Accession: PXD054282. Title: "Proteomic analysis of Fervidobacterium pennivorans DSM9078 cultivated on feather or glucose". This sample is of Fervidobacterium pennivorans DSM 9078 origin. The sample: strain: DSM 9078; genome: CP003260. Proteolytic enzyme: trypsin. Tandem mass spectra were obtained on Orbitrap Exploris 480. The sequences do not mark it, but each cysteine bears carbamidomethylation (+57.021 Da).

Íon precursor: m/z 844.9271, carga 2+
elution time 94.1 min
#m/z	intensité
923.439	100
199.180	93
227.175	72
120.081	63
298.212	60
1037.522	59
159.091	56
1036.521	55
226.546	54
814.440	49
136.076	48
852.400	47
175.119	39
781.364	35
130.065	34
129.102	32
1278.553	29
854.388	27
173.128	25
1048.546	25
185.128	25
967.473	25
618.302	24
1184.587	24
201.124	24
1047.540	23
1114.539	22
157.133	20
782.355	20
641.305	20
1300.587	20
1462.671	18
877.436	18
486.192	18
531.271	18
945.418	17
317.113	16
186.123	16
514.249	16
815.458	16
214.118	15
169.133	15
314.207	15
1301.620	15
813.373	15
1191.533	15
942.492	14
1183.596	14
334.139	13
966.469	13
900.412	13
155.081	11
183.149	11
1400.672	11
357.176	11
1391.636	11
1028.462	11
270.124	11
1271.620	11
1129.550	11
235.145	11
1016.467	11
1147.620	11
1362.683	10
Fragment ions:
136.076: Imm-Y
159.091: Imm-W
199.180: a2
227.175: b2
298.212: b3
334.139: y2
641.305: y5
1028.462: y8
1048.546: b9
1278.553: y10
1391.636: y11
1462.671: y12
Peptide candidates:
1. LIALSYCNLHGLWE | 0.99
Chemical formula: C78H117N19O21S
Matched intensity: 27%
Cleavages seen: 6 of 13
Protein match: Desulfoferrodoxin ferrous iron-binding domain protein (Ferpe_0521, H9UAW6)
Residues: 96-109
Organism: Fervidobacterium pennivorans
Measured neutral mass: 1687.840 Da